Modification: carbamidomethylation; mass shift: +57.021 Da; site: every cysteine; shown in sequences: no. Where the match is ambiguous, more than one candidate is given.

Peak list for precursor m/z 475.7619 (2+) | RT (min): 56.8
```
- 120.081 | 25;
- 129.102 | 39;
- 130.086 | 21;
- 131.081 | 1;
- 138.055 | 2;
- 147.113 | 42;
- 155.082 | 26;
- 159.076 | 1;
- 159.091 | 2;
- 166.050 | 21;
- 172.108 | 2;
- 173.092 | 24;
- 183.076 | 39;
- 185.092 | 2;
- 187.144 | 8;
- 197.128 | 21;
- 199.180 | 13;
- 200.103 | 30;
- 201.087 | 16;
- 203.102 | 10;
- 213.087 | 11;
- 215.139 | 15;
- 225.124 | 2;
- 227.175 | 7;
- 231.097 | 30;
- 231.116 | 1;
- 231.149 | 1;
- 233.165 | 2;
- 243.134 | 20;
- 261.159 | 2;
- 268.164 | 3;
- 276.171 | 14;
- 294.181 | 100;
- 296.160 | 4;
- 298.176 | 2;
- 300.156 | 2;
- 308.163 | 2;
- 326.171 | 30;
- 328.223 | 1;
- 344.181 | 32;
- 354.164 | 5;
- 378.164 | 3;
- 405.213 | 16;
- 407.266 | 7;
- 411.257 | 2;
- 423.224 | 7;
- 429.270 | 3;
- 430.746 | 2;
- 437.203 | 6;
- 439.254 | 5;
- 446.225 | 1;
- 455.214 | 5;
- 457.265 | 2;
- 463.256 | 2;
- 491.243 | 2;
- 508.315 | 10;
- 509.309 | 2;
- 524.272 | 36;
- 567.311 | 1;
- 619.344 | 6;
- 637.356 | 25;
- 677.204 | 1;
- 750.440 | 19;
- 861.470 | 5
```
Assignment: EALITEFK
Confidence: confident, 99%
Mods: none | Theoretical neutral mass: 949.5120 Da | Error: -2.9 ppm | Share of listed intensity explained: 77% | Bond coverage: 6 of 7 | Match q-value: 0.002 | From protein: Lipoprotein (TDE_1191, Q73NG2) | Protein positions: 97-104 | Neutral mass: 949.509 Da
What each peak is: 120.081 [imm F] | 129.102 [y1-H2O] | 130.086 [y1-NH3] | 147.113 [y1] | 173.092 [a2] | 183.076 [b2-H2O] | 187.144 [int IT-CO] | 197.128 [int IT-H2O] | 199.180 [int LI-CO] | 201.087 [b2] | 203.102 [int TE-CO] | 213.087 [int TE-H2O] | 215.139 [int IT] | 227.175 [int LI] | 231.097 [int TE] | 276.171 [y2-H2O] | 294.181 [y2] | 296.160 [b3-H2O] | 326.171 [int ITE-H2O] | 328.223 [int LIT] | 344.181 [int ITE] | 378.164 [int TEF] | 405.213 [y3-H2O] | 423.224 [y3] | 457.265 [int LITE] | 524.272 [y4] | 619.344 [y5-H2O] | 637.356 [y5] | 750.440 [y6]

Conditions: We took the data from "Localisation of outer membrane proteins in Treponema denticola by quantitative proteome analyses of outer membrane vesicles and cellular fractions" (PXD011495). Source organism: Treponema denticola ATCC 35405. Digestion was done with trypsin. Run on Q Exactive.